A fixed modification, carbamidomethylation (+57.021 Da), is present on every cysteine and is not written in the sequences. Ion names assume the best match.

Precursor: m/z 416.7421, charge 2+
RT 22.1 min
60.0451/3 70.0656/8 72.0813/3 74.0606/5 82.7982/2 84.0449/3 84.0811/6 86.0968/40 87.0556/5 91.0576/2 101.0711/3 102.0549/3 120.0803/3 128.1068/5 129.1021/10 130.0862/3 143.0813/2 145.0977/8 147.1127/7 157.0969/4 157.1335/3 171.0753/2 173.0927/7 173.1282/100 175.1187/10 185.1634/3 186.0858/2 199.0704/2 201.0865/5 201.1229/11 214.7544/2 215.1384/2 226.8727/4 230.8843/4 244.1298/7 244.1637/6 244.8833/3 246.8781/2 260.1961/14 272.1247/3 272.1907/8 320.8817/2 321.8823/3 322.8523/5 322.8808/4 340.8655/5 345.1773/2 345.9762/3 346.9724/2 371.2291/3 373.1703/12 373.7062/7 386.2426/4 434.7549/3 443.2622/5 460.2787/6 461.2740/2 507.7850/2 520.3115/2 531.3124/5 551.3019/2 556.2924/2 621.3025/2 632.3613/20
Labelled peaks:
* 147.1127 = y(1) +K
* 260.1961 = y(2) +L
* 460.2787 = y(4) +AE
* 531.3124 = y(5) +A
* 632.3613 = y(6) +T
* 201.1229 = b(2) +SI
* 129.1021 = y(1)-H2O
* 130.0862 = y(1)-NH3
* 371.2291 = y(3)-H2O
* 60.0451 = a(1)
* 173.1282 = a(2)
* 143.0813 = int(AA)
* 145.0977 = int(TA-CO)
* 173.0927 = int(TA)
* 201.0865 = int(AE)
* 215.1384 = int(IT)
* 244.1298 = int(TAA)
* 272.1247 = int(AAE)
* 373.1703 = int(TAAE)
* 74.0606 = Imm-T
* 84.0449 = Imm-E-H2O
* 84.0811 = Imm-K-NH3
* 86.0968 = Imm-L/I
* 102.0549 = Imm-E
Proposed peptides:
* SITAAELK [98%]
Mods: none; Calculated mass: 831.4702 Da; Precursor error: -0.6 ppm; Bonds covered: 5 of 7; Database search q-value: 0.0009; Taxon: Aspergillus brasiliensis; Order not shown by the fragments: S1-I2, A5-E6

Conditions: Organism: Aspergillus brasiliensis CBS 101740. Proteins were proteolysed with trypsin. For these measurements the instrument was Q Exactive HF.